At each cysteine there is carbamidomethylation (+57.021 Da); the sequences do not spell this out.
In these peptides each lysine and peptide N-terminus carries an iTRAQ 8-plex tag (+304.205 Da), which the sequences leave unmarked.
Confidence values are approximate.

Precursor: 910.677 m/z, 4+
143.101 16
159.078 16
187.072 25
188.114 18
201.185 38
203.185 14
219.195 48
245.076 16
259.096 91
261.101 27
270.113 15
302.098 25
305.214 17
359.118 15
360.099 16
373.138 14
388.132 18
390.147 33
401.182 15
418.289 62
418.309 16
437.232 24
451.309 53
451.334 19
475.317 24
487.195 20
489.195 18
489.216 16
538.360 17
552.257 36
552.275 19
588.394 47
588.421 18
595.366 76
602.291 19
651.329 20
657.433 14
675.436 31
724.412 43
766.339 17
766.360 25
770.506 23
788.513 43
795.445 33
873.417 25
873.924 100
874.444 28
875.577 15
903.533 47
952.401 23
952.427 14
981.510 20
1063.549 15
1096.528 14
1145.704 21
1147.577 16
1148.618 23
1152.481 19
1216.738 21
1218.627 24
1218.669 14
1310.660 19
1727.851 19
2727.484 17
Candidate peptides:
- LGLSIDEDAGDADADMPPLEDVDADAEGSK - 99%
Modified residues: only the fixed ones
Chemical formula: C138[13C]14H243N37[15N]2O61S
Calculated monoisotopic mass: 3638.7243 Da
Cleavages seen: 16 of 29
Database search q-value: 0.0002
Interpreted peaks: 873.924 [y14++], 595.366 [y3], 418.289 [b1], 451.309 [y1], 903.533 [b6], 588.394 [b3], 788.513 [b5], 724.412 [y4], 795.445 [y5], 675.436 [b4], 302.098 [internal DAD], 475.317 [b2], 770.506 [b5-H2O], 651.329 [internal PPLEDV], 981.510 [y7], 1310.660 [y10], 538.360 [y2], 360.099 [internal DED], 359.118 [internal DAGD], 657.433 [b4-H2O], 1096.528 [y8], 1218.669 [b9]

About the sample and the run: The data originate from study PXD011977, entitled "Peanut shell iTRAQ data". Organism: Arachis hypogaea. Recorded for this sample: run type: fraction series; material: shell; extract: high-pH reversed-phase peptide fraction; itraq channels: mixed treatment conditions. The digest was prepared with trypsin. Spectra were acquired on TripleTOF 5600.